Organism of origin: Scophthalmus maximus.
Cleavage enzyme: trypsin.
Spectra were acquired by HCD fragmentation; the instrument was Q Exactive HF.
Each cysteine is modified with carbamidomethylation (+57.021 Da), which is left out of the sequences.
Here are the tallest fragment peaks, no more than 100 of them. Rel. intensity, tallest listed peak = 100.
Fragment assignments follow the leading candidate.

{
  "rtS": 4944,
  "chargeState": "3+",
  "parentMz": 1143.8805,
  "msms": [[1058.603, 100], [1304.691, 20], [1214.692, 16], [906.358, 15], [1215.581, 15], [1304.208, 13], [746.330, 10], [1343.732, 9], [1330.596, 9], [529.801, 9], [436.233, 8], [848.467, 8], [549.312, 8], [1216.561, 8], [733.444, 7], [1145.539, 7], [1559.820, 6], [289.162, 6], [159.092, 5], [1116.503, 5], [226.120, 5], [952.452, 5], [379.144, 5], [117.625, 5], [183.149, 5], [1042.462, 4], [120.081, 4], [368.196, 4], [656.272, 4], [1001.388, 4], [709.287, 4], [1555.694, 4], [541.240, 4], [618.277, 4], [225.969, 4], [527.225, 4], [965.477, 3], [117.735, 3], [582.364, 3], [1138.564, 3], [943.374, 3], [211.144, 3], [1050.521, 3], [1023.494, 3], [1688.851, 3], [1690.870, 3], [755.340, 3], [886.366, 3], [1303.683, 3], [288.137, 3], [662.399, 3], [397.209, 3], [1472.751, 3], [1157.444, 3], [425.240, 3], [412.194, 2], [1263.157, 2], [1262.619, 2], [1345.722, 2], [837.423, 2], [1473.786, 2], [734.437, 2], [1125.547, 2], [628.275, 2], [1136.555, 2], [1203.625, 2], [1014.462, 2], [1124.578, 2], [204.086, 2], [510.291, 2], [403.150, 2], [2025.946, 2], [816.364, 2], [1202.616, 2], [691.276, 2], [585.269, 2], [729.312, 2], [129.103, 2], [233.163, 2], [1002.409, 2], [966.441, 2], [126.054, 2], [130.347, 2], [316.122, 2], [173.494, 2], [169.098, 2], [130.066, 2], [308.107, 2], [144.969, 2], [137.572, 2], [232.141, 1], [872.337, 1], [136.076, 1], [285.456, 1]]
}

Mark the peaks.
120.081 -> imm(F) | 159.092 -> imm(W) | 169.098 -> int(AP) | 183.149 -> int(PI-CO) | 211.144 -> int(PI) | 226.120 -> int(PQ) | 232.141 -> y_2 | 289.162 -> y_3 | 308.107 -> b_2 | 368.196 -> int(PAAQ) | 379.144 -> b_3 | 397.209 -> int(PIDA) | 425.240 -> int(PIVD) | 436.233 -> y_4 | 510.291 -> int(PIDAI) | 527.225 -> int(DPQW) | 529.801 -> y_10++ | 541.240 -> int(PQWE) | 549.312 -> y_5 | 618.277 -> b_6 | 628.275 -> int(PQWES) | 662.399 -> y_6 | 729.312 -> b_7-NH3 | 733.444 -> y_7 | 746.330 -> b_7 | 848.467 -> y_8 | 906.358 -> b_8 | 1050.521 -> y_19++ | 1058.603 -> y_10 | 1116.503 -> b_10 | 1214.692 -> y_12 | 1215.581 -> b_11 | 1262.619 -> y_23++ | 1330.596 -> b_12 | 1343.732 -> y_13 | 1472.751 -> y_14 | 1555.694 -> b_14 | 1559.820 -> y_15 | 1688.851 -> y_16

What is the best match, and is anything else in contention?
  FCAPAAQCPIVDPQWESEEGVPIDAIIFGGR 0.99

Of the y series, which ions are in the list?
y2, y3, y4, y5, y6, y7, y8, y10, y12, y13, y14, y15, y16, y19 and y23.

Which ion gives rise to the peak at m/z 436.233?
The peak at m/z 436.233 is the ion y_4, which here means the last 4 residues (FGGR), charge 1+.

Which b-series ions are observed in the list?
b2, b3, b6, b7, b8, b10, b11, b12 and b14.